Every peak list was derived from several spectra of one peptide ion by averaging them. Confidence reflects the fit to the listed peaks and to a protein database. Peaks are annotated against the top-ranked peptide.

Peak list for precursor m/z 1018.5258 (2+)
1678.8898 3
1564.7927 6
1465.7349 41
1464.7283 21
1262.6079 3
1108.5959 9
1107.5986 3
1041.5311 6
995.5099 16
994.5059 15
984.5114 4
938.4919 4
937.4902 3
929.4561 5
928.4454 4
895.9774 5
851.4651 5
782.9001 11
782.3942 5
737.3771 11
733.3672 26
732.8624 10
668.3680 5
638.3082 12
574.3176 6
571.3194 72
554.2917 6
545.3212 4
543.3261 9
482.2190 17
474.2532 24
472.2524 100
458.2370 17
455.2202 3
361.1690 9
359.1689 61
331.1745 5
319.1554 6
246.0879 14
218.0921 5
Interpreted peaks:
y3 319.1554
y4 482.2190
y6 638.3082
y7 737.3771
y9 937.4902
y10 994.5059
y11 1107.5986
y11^2 554.2917
y14 1464.7283
y14^2 732.8624
y15^2 782.3942
b8 929.4561
b4-18 455.2202
y10 isotope 995.5099
Proposed sequence: N(deam)MIIVPEMIGSIVGVYN(deam)GK [0.99]
Modifications: deamidation on N1 and deamidation on N17
Formula: C91H150N20O28S2
Cleavages seen: 9 of 18
Residues whose order the peaks leave open: N1-I4, P6-M8, S11-I12, G14-V15, N17-K19

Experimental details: The origin of the sample is Zea mays. Peptides were fragmented with CID.